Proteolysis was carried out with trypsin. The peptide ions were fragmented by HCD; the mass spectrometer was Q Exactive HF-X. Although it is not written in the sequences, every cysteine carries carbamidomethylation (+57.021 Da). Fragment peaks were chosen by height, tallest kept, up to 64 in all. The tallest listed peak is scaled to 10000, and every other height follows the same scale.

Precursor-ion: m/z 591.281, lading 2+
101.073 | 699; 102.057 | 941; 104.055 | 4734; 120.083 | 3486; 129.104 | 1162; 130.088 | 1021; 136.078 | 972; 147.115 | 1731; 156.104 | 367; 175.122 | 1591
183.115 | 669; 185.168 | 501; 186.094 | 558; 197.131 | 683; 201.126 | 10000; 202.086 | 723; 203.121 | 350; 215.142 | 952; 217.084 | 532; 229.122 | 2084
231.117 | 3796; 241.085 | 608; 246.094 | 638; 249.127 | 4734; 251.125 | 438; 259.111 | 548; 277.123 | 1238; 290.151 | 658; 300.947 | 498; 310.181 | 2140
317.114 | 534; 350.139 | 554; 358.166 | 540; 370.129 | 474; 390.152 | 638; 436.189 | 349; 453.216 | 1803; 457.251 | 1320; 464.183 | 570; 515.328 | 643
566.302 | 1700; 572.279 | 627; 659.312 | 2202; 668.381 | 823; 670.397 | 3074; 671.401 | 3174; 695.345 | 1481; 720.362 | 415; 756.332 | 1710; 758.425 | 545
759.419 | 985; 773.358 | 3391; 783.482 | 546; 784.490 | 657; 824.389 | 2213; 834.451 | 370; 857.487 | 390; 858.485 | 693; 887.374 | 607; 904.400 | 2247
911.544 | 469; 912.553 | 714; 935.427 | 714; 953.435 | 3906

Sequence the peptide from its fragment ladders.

Given a precursor m/z of 591.281 and a charge of 2+, the neutral mass equals 1180.547 Da.

y series, C-terminal residue first, counted from water plus a proton (19.018):
y1 175.122: +156.104 = R
y2 290.151: +115.029 = D
y3 453.216: +163.065 = Y
y4 566.302: +113.086 = L/I
y5 695.345: +129.043 = E
y6 824.389: +129.044 = E
y7 953.435: +129.046 = E
Taking the last y ion from MH+ leaves 228.12 = a gap (could be D + L/I, or E + V, in either order)

Here is the b series, read from the N-terminus and starting from a proton (1.007):
b2 229.122: +228.115 = a gap (could be D + L/I, or E + V, in either order)
b3 358.166: +129.044 = E

From these steps alone: {228.115}EEELYDR. L is written for L/I.

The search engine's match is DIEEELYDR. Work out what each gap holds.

DI weighs 228.111, for the gap of 228.115.
Peptide mass: 1180.525 Da (calculated).

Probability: 99%
Ion assignments: 175.122 y1, 290.151 y2, 453.216 y3, 566.302 y4, 695.345 y5, 824.389 y6, 953.435 y7, 229.122 b2, 358.166 b3, 436.189 y3-NH3, 935.427 y7-H2O, 201.126 a2, 102.057 imm E, 136.078 imm Y